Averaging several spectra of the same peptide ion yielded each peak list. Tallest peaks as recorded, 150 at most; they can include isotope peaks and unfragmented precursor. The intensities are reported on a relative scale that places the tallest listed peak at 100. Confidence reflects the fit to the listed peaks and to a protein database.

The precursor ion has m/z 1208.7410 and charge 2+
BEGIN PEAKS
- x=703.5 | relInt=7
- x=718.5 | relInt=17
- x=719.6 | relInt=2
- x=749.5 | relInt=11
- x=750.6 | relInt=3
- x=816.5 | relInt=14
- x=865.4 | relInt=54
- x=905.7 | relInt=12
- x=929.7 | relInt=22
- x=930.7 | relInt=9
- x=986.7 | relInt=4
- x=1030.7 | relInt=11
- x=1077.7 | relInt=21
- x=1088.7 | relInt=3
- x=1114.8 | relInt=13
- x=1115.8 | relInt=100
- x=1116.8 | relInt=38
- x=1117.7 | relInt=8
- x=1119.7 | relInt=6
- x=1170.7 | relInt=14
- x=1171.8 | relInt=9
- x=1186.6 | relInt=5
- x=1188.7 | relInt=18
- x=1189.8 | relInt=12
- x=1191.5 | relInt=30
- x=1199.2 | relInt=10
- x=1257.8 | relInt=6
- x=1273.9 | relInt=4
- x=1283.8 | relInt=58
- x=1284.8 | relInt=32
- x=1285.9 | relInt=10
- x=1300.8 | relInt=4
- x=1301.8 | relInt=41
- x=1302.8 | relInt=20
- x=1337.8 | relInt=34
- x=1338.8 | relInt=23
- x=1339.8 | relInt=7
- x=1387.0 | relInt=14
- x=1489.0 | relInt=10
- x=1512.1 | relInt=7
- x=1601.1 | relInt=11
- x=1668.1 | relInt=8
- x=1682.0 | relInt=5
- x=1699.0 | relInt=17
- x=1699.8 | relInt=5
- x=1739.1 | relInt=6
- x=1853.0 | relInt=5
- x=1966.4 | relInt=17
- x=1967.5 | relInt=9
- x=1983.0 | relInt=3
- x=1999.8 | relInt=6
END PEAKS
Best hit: (itraq8)-LGNNLLTGTIPLGVANLK(itraq8)
How sure: 99%
PTMs: an iTRAQ 8-plex tag on the N-terminus and an iTRAQ 8-plex tag on K18
Theoretical neutral mass: 2415.4675 Da
Share of listed intensity explained: 59%
Backbone bonds with an ion: 9 of 17
Residues whose order the peaks leave open: L1-N4, G8-T9, P11-L12, G13-V14, N16-K18
Identified fragments: 703.5 b4 | 749.5 y4 | 750.6 y4 isotope | 816.5 b5 | 905.7 y6 | 929.7 b6 | 930.7 b6 isotope | 1030.7 b7 | 1115.8 y8 | 1116.8 y8 isotope | 1170.7 b9-18 | 1171.8 b9-18 isotope | 1188.7 b9 | 1189.8 b9 isotope | 1273.9 a10 | 1283.8 b10-18 | 1284.8 b10-18 isotope | 1301.8 b10 | 1302.8 b10 isotope | 1387.0 y11 | 1512.1 b12 | 1601.1 y13 | 1668.1 b14 | 1739.1 b15

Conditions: The sample was sourced from Arabidopsis thaliana. Ion dissociation was performed by CID. Fragment tolerance: 0.5 m/z.